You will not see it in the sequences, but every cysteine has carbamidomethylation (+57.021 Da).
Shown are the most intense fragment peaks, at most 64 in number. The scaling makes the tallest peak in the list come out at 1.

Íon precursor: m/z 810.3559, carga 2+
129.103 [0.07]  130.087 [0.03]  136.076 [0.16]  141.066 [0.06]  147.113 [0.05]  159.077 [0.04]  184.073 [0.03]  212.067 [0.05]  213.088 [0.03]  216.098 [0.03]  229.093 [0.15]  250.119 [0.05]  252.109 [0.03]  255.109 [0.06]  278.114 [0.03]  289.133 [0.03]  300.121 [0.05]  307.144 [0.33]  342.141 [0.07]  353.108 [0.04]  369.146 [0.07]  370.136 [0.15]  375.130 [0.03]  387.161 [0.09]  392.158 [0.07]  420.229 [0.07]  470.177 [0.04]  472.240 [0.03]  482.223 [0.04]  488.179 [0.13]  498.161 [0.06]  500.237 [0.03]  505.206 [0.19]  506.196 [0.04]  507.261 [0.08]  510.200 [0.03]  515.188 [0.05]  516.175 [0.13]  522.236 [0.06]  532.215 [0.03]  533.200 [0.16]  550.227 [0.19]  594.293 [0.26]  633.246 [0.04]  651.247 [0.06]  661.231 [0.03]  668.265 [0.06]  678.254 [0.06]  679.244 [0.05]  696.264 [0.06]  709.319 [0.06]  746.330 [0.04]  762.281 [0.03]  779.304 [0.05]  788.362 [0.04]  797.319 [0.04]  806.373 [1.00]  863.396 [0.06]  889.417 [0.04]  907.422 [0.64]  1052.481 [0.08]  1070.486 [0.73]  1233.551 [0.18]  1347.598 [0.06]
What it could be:
1) GTNNYYTPDSSICK	almost certain
PTMs: only the fixed ones | Calculated monoisotopic mass: 1618.6933 Da | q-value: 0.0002 | Measured neutral mass: 1618.697 Da
Assignments: y1 = 147.113 | y2 = 307.144 | y3 = 420.229 | y4 = 507.261 | y5 = 594.293 | y6 = 709.319 | y7 = 806.373 | y8 = 907.422 | y9 = 1070.486 | y10 = 1233.551 | y11 = 1347.598 | b2 = 159.077 | b4 = 387.161 | b5 = 550.227 | y1-H2O = 129.103 | y1-NH3 = 130.087 | y2-H2O = 289.133 | y7-H2O = 788.362 | y8-H2O = 889.417 | y9-H2O = 1052.481 | b2-H2O = 141.066 | b3-H2O = 255.109 | b4-NH3 = 370.136 | b5-H2O = 532.215 | b5-NH3 = 533.200 | b6-NH3 = 696.264 | b7-NH3 = 797.319 | a5 = 522.236 | internal-PD = 213.088 | internal-TN = 216.098 | internal-NN = 229.093 | internal-NY-CO = 250.119 | internal-NY = 278.114 | internal-PDS = 300.121 | internal-NNY = 392.158 | internal-PDSSI = 500.237 | imm(Y) = 136.076

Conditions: The sample was taken from Plasmodium falciparum 3D7. Sample details: strain: 3D7; material: gametocytes; extract: acid-extracted histones, in-gel digest. enzyme=trypsin. The measurements were made on Q Exactive Plus.